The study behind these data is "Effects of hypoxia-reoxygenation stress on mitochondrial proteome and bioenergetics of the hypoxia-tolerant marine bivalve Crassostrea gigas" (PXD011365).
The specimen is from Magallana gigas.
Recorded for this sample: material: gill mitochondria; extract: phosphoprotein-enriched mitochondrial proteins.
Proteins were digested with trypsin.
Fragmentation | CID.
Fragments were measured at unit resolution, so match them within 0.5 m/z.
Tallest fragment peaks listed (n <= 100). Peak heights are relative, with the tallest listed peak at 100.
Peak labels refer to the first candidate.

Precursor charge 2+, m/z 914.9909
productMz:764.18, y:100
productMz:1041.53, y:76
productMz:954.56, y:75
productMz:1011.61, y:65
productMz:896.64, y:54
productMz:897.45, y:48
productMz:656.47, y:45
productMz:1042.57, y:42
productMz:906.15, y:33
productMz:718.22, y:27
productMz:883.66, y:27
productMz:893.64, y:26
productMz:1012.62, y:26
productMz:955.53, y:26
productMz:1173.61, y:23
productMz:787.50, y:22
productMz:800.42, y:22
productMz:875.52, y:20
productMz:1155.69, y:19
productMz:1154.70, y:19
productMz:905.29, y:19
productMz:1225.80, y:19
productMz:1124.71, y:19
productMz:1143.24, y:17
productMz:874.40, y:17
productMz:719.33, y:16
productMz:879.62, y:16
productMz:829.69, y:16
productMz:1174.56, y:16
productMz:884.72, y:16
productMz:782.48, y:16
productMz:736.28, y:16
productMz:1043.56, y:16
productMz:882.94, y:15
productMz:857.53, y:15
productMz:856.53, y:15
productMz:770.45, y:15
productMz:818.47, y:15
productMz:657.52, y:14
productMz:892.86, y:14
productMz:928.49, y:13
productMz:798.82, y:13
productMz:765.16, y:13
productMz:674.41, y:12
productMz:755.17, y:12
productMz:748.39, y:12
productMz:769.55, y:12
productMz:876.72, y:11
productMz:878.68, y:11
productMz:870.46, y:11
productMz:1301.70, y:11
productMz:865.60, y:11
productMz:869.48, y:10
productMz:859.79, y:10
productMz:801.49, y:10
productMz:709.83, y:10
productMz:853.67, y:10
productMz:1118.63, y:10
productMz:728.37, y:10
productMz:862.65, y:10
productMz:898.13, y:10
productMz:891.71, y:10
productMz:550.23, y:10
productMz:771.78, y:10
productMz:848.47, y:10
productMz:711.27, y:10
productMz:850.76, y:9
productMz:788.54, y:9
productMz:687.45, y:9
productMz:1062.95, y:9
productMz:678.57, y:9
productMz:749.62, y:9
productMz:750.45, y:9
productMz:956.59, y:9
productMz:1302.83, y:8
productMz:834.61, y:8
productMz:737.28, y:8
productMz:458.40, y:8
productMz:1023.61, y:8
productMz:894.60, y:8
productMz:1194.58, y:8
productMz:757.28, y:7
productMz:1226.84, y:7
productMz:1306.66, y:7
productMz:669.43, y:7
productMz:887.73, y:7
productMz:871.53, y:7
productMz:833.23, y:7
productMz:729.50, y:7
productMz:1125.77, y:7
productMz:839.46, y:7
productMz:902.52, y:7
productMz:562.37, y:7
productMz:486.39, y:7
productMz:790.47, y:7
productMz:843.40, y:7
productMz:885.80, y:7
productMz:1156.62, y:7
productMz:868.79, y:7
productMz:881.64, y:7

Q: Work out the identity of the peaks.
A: y6+ (656.47) | y7+ (769.55) | y8+ (883.66) | y9+ (954.56) | y10+ (1011.61) | y11+ (1124.71) | y12+ (1225.80) | b7+ (818.47) | b8+ (875.52) | b11+ (1173.61) | y8-H2O+ (865.60) | b7-H2O+ (800.42) | b9-H2O+ (928.49) | a7+ (790.47) | precursor-H2O++ (906.15) | y6+ iso1 (657.52) | b7-H2O+ iso1 (801.49) | b8+ iso1 (876.72) | y8+ iso1 (884.72) | y9+ iso1 (955.53) | y10+ iso1 (1012.62) | y11+ iso1 (1125.77) | b11+ iso1 (1174.56) | y12+ iso1 (1226.84)

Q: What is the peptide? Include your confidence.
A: TMEELTLGANLPLADLK (high)

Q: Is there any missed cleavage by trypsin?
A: Missed cleavages: none.

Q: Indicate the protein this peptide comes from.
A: Alpha-mannosidase (A0A8W8ILW0), residues 952 to 968 (shared; other genes: 1).

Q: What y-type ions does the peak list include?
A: y6, y7, y8, y9, y10, y11 and y12.